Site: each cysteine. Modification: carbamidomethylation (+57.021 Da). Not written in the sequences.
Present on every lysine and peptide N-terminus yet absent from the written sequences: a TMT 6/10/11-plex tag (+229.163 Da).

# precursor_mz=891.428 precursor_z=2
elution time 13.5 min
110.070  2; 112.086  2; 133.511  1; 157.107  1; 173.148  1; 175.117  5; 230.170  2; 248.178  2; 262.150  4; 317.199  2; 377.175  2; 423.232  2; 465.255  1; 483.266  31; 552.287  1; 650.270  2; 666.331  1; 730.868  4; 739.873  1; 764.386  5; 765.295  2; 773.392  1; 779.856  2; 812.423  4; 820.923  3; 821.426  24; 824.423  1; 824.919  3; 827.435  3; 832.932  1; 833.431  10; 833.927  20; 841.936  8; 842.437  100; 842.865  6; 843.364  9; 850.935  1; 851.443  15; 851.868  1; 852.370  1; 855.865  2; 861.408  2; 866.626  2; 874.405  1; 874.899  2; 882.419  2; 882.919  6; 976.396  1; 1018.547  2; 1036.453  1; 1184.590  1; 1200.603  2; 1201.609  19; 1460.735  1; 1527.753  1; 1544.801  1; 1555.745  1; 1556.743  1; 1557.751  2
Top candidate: SSGGSSGLRNS[Phospho]PPGGR
Conf.: high, 90%
Elemental formula: C65[13C]4H118N24[15N]O28P | Calculated monoisotopic mass: 1780.8420 Da | Matched intensity: 52% | Cleavages seen: 5 of 15 | Species: Danio rerio | Observed mass: 1780.841 Da
Fragment annotation: 842.437 (p-H3PO4 2+) | 483.266 (y5) | 1201.609 (b11-H3PO4) | 882.919 (p-NH3 2+) | 175.117 (y1) | 230.170 (whole tag) | 112.086 (imm. R-NH3) | 882.419 (p-H2O 2+) | 650.270 (y6) | 317.199 (b1) | 1018.547 (b9) | 552.287 (y6-H3PO4) | 666.331 (y7-H3PO4) | 157.107 (y1-H2O)

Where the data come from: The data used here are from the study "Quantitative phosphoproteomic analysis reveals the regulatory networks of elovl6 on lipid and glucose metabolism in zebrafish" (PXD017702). The sample comes from Danio rerio. Sample conditions: material: liver; extract: IMAC phosphopeptide enrichment; tmt mix: wild type and elovl6 knockout livers. Proteins were proteolysed with trypsin. Acquisition: HCD on Q Exactive Plus.